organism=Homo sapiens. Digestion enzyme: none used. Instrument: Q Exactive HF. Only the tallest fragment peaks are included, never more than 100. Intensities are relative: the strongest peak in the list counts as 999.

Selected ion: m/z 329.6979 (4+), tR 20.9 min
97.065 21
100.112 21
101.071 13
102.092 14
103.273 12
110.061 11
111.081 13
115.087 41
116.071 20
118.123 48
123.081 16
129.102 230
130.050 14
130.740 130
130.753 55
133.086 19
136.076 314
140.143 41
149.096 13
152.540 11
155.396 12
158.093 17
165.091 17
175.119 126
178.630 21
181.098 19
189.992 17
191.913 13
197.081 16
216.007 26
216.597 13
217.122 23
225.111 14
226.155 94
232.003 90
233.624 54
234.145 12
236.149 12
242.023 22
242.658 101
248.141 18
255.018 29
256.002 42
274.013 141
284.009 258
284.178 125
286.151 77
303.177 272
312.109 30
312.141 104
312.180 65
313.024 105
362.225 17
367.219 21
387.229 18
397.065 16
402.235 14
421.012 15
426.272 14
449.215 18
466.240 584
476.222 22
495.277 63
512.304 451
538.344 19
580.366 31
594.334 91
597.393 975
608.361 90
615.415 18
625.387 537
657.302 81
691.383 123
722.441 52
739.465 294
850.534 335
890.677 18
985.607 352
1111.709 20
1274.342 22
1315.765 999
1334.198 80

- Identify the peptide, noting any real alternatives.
  #1 RRAQLPKYQR (0.99)

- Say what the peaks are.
  101.07 Q immonium; 136.08 Y immonium; 158.09 y1-NH3+; 175.12 y1+; 225.11 y3-NH3++; 233.62 y3++; 248.14 b4-NH3++; 286.15 y2-NH3+; 303.18 y2+; 367.22 b3-NH3+; 387.23 y9+++; 449.22 y3-NH3+; 466.24 y3+; 495.28 b4-NH3+; 512.30 b4+; 594.33 y4+; 597.39 a5+; 608.36 b5-NH3+; 625.39 b5+; 691.38 y5+; 722.44 b6+; 850.53 b7+; 1315.77 parent+

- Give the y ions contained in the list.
  y1, y2, y3, y4, y5 and y9.

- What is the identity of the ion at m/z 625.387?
  The peak at m/z 625.387 is the ion b5+, which here means the first 5 residues (RRAQL), charge 1+.

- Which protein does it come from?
  BUB3-interacting and GLEBS motif-containing protein ZNF207 (ZNF207, O43670), residues 375 to 384.